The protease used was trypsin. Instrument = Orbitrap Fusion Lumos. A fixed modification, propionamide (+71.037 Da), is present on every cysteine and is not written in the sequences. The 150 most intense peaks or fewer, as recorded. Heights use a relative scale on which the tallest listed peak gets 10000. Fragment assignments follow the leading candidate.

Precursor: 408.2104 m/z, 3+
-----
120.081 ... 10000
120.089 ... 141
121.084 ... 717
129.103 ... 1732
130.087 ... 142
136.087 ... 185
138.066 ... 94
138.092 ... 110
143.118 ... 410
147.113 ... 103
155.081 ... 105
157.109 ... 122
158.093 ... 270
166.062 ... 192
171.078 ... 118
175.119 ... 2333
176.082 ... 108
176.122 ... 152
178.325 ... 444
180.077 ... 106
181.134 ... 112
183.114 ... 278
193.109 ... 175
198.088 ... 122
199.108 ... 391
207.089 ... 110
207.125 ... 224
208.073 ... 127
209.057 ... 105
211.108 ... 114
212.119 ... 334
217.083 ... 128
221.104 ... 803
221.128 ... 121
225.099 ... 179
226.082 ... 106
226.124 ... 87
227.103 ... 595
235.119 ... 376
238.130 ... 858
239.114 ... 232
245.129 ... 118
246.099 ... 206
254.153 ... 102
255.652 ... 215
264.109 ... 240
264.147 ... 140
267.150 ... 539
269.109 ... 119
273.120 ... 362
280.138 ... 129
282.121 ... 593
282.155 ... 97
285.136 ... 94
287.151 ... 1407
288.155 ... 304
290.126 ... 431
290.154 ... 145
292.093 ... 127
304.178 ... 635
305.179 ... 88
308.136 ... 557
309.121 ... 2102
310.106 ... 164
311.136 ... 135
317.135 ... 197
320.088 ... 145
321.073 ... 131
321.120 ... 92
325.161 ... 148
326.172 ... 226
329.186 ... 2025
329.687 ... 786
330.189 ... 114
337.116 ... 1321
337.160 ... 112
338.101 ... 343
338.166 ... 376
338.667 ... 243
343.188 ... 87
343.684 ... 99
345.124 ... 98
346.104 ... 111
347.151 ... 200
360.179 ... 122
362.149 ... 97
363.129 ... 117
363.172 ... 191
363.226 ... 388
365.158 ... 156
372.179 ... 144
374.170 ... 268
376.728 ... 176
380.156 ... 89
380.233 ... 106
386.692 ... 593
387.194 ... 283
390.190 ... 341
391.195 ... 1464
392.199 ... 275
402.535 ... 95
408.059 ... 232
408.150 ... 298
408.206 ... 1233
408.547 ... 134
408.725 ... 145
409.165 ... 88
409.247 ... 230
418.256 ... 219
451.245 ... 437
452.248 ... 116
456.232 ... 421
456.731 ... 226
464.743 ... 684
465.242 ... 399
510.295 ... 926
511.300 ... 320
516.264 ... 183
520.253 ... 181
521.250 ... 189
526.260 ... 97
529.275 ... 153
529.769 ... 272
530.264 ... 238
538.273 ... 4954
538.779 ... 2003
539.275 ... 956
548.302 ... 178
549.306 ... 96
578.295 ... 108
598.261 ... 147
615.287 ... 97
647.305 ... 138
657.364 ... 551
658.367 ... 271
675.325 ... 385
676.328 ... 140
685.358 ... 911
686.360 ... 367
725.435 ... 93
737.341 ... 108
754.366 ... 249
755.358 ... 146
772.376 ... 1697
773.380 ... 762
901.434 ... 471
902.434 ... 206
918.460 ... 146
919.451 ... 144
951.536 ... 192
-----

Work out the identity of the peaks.
Imm-F = 120.08 | Imm-F M+1 = 121.08 | y1-H2O = 157.11 | y1-NH3 = 158.09 | y1 = 175.12 | y1 M+1 = 176.12 | internal-PH-CO = 207.13 | internal-TD = 217.08 | b3^2+ = 226.12 | internal-PH = 235.12 | a2 = 267.15 | y2-NH3 = 273.12 | internal-HF = 285.14 | internal-FR = 304.18 | internal-FR M+1 = 305.18 | y5^2+ = 338.17 | y5^2+ M+1 = 338.67 | b5^2+ = 343.19 | y3-NH3 = 374.17 | y6^2+ = 386.69 | y6^2+ M+1 = 387.19 | y3 = 391.20 | y3 M+1 = 392.20 | precursor-NH3^3+ = 402.54 | b3 = 451.25 | b3 M+1 = 452.25 | y7-NH3^2+ = 456.23 | y7-NH3^2+ M+1 = 456.73 | y7^2+ = 464.74 | y7^2+ M+1 = 465.24 | y4-H2O = 520.25 | y8-H2O^2+ = 529.28 | y8-NH3^2+ = 529.77 | b4 = 548.30 | b4 M+1 = 549.31 | internal-PHFTD = 598.26 | a5 = 657.36 | a5 M+1 = 658.37 | y5 = 675.33 | y5 M+1 = 676.33 | b5 = 685.36 | b5 M+1 = 686.36 | y6-H2O = 754.37 | y6-NH3 = 755.36 | y6 = 772.38 | y6 M+1 = 773.38

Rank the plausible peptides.
FFRPHFTDR, confident

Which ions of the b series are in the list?
b3, b4 and b5.

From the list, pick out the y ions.
y1, y3, y5, y6 and y7.